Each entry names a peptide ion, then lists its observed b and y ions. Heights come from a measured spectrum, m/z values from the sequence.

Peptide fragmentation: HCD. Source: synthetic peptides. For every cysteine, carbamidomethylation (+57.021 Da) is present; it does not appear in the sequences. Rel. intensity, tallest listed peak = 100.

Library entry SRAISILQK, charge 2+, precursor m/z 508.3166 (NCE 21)
147.113 57 y1
275.171 34 y2
371.235 33 b7^2
388.255 17 y3
428.262 10 b4
628.378 40 b6
741.462 100 b7
772.493 14 y7
869.520 99 b8

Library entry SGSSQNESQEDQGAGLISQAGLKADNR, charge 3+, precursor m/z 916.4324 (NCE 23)
145.061 4 b2
175.119 3 y1
232.093 8 b3
289.162 46 y2
302.164 1 y5^2
319.125 5 b4
387.217 6 y7^2
404.189 4 y3
422.735 7 y8^2
447.183 16 b5
475.226 10 y4
486.765 6 y9^2
530.281 40 y10^2
561.226 10 b6
586.823 18 y11^2
603.321 9 y5
643.365 4 y12^2
671.875 22 y13^2
690.269 22 b7
707.394 8 y14^2
716.405 2 y6
735.905 29 y15^2
773.426 14 y7
777.301 6 b8
799.934 25 y16^2
844.464 10 y8
857.448 36 y17^2
921.969 49 y18^2
972.522 4 y9
985.998 28 y19^2
1029.514 100 y20^2
1034.402 4 b10
1059.554 19 y10
1094.035 32 y21^2
1149.429 4 b11
1151.057 55 y22^2
1172.638 7 y11
1215.086 8 y23^2
1230.068 6 b25^2
1258.602 5 y24^2
1277.488 3 b12
1302.118 1 y25^2
1334.509 1 b13
1342.744 3 y13
1405.546 2 b14
1413.781 1 y14
1462.568 2 b15
1470.802 1 y15
1575.652 2 b16
1598.861 1 y16
1688.736 2 b17
1974.864 1 b20

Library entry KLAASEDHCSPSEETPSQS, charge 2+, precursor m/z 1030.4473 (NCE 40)
106.050 7 y1
234.108 55 y2
242.186 13 b2
313.223 10 b3
321.140 33 y3
384.261 8 b4
418.193 100 y4
519.241 16 y5
600.335 10 b6
642.288 6 b12^2
715.362 15 b7
821.854 5 b15^2
852.421 29 b8
1012.452 22 b9
1099.484 22 b10

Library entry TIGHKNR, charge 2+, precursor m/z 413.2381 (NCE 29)
175.119 11 y1
215.139 12 b2
277.662 20 y4^2
289.162 7 y2
306.172 55 y5^2
362.714 17 y6^2
409.219 2 b4
417.257 22 y3
554.316 12 y4
611.337 100 y5
724.421 1 y6

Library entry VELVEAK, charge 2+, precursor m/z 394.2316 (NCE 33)
147.113 27 y1
218.150 85 y2
223.634 1 y4^2
229.118 90 b2
280.176 1 y5^2
342.202 41 b3
347.193 50 y3
446.261 46 y4
559.345 100 y5
688.388 66 y6